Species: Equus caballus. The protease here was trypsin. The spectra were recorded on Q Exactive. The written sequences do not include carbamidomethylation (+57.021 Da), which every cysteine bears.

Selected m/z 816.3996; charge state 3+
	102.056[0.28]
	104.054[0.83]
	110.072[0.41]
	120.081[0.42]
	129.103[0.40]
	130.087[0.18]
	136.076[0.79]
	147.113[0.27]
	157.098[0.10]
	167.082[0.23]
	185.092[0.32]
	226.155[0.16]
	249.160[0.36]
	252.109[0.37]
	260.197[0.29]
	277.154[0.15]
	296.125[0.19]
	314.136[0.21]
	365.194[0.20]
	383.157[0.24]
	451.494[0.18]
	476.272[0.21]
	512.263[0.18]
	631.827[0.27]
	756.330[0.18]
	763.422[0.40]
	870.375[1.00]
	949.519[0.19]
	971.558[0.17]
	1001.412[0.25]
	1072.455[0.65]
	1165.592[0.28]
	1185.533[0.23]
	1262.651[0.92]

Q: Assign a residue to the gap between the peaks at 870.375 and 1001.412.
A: For a gap of 131.037, the match is methionine (M), with residue mass 131.040.

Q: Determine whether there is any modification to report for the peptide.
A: Negative.

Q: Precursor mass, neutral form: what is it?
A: 2446.177 Da, the result of (m/z minus 1.00728) times 3.

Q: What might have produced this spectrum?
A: HNLFEDNMALPSESVSSLTDLK (confidence 99%)

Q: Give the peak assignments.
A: [(102.056, "E immonium"), (104.054, "M immonium"), (110.072, "H immonium"), (120.081, "F immonium"), (129.103, "y1-H2O"), (130.087, "y1-NH3"), (147.113, "y1"), (157.098, "int PS-CO"), (167.082, "int PS-H2O"), (185.092, "int PS"), (252.109, "b2"), (260.197, "y2"), (296.125, "int PSE-H2O"), (314.136, "int PSE"), (365.194, "b3"), (476.272, "y4"), (512.263, "b4"), (631.827, "y12(2+)"), (756.330, "b6"), (763.422, "y7"), (870.375, "b7"), (949.519, "y9"), (1001.412, "b8"), (1072.455, "b9"), (1165.592, "y11"), (1185.533, "b10"), (1262.651, "y12")]

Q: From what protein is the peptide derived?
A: Niban apoptosis regulator 1 (NIBAN1, A0A9L0THA7), residues 566 to 587.

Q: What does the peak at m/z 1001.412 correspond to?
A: Peak m/z 1001.412 -> b8: the first 8 residues (HNLFEDNM), charge 1+.

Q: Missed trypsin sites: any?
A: None.